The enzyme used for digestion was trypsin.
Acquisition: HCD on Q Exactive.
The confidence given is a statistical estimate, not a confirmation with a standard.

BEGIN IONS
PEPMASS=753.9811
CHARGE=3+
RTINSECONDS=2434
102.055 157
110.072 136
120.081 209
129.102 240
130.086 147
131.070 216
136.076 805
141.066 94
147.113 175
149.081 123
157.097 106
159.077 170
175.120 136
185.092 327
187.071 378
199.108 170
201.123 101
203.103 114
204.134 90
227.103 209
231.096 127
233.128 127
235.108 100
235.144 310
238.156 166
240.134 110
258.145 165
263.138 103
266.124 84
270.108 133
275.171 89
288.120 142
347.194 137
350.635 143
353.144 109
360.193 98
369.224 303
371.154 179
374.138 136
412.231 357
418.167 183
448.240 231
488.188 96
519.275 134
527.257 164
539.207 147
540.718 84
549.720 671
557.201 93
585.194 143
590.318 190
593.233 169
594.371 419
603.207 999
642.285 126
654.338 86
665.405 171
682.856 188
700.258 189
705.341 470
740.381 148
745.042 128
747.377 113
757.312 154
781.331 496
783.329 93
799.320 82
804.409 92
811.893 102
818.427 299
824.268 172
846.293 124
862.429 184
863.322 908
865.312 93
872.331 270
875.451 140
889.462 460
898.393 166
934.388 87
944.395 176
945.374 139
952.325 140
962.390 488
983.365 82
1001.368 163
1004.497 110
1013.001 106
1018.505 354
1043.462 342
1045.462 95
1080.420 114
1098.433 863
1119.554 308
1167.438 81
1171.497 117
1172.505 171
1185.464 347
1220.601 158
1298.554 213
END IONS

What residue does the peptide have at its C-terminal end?
Residue: lysine (K).

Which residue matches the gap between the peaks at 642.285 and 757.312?
The separation is 115.027, consistent with aspartate (D) at residue mass 115.027.

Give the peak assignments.
147.11 y1+ +K, 275.17 y2+ +Q, 412.23 y3+ +H, 527.26 y4+ +D, 642.29 y5+ +D, 757.31 y6+ +D, 872.33 y7+ +D, 1098.43 y9+ +PE, 549.72 y9++, 1185.46 y10+ +S, 593.23 y10++, 1298.55 y11+ +L, 227.10 b2+ +PE, 374.14 b3+ +M[+15.9949], 603.21 b5+ +ND, 700.26 b6+ +P, 863.32 b7+ +Y, 962.39 b8+ +V, 129.10 y1-H2O+, 130.09 y1-NH3+, 258.15 y2-NH3+, 983.37 y8-H2O+, 1080.42 y9-H2O+, 540.72 y9-H2O++, 539.21 b5-CH4SO+, 585.19 b5-H2O+, 799.32 b7-CH4SO+, 846.29 b7-NH3+, 898.39 b8-CH4SO+, 199.11 a2+, 157.10 int(SP-CO), 185.09 int(SP), 201.12 int(LS), 235.14 int(YV-CO), 263.14 int(YV), 266.12 int(HQ), 360.19 int(PYV), 102.06 imm(E), 110.07 imm(H), 136.08 imm(Y)

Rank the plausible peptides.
{"PEM[+15.9949]NDPYVLSPEDDDDHQK": 0.99}

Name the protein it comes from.
Zinc finger protein 384 (ZNF384, Q8TF68), residues 205 to 223.